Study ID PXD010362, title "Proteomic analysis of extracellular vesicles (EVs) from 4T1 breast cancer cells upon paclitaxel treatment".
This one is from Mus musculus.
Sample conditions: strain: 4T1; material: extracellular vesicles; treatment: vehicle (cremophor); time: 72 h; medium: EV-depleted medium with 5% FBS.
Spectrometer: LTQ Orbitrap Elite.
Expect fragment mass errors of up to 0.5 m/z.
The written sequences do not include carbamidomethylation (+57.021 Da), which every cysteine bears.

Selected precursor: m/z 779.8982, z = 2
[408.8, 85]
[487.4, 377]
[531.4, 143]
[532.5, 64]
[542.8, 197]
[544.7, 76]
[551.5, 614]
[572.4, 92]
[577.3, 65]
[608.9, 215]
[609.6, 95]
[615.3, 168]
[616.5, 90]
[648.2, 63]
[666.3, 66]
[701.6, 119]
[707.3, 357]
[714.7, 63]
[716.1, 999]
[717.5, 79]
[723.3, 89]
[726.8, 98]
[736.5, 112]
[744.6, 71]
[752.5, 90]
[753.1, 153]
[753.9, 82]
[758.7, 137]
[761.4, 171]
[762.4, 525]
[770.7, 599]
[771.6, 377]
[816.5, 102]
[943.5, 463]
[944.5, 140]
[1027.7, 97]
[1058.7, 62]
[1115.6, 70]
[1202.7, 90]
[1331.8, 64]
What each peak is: none
Candidate peptides: none found
Measured neutral mass: 1557.782 Da